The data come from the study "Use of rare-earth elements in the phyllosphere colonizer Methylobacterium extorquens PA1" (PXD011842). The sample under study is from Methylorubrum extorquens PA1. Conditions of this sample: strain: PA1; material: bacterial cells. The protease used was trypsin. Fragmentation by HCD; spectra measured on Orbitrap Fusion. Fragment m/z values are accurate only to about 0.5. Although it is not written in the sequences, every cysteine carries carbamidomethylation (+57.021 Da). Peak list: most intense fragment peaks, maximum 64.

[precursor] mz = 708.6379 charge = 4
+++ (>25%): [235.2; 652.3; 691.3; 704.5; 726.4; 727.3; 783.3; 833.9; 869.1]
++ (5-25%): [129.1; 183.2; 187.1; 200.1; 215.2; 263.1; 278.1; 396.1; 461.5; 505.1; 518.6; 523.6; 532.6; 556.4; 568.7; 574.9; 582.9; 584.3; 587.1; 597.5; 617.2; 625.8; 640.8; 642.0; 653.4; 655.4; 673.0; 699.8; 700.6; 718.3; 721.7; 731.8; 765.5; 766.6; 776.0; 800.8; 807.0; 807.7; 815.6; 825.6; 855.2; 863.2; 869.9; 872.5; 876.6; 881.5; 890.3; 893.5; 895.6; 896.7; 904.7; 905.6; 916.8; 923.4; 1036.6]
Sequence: QVADLREQILTLASETGLQIGEYRK (0.99)
PTMs: none | Formula: C123H207N35O41 | Monoisotopic mass: 2830.5189 Da | Precursor error: +1.3 ppm | Backbone bonds with an ion: 10 of 24 | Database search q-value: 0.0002 | Protein match: RNA polymerase sigma factor RpoD (rpoD, A0A2N9AYB8) | Protein's organism: Methylorubrum extorquens | Residues the ladder does not order: Q1-V2, A3-D4, L5-I9, L12-E15, G17-L18, G21-K25
Annotation:
mz,ion
652.3,y5
765.5,y6
893.5,y7
532.6,y9^2
582.9,y10^2
783.3,y14^2
833.9,y15^2
890.3,y16^2
807.0,y21^3
869.1,y23^3
129.1,y1-H2O
396.1,b4-H2O
923.4,b8-NH3
904.7,b17-H2O^2
200.1,a2
691.3,y12^2 or b12^2
726.4,y13^2 or b13^2
704.5,precursor-H2O^4
653.4,y5 iso1
766.6,y6 iso1